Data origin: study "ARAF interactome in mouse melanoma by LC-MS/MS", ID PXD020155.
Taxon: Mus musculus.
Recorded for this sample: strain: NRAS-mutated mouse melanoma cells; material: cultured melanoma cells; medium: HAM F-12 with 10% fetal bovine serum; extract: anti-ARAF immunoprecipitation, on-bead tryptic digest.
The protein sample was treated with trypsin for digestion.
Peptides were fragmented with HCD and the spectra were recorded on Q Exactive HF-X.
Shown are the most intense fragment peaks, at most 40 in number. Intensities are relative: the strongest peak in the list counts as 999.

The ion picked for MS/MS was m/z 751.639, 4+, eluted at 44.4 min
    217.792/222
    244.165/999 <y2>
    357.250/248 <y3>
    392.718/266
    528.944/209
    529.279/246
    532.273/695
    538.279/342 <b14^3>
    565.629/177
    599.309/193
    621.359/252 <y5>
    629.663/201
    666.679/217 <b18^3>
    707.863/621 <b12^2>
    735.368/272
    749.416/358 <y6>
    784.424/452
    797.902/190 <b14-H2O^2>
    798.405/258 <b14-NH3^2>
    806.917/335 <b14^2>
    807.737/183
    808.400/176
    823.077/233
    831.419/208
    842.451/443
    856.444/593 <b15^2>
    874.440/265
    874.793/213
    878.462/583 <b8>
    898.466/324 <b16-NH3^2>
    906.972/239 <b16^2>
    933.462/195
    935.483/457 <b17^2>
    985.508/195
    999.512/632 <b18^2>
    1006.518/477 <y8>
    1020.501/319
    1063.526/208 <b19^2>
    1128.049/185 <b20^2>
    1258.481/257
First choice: SSSRIFLSERHNPTVTGQQEQTYLPK
How sure: probable, 90%
Close rivals: none found
PTMs: none
Molecular formula: C130H207N39O43
Intensity explained: 57%
Bonds covered: 12 of 25
Observed mass: 3002.527 Da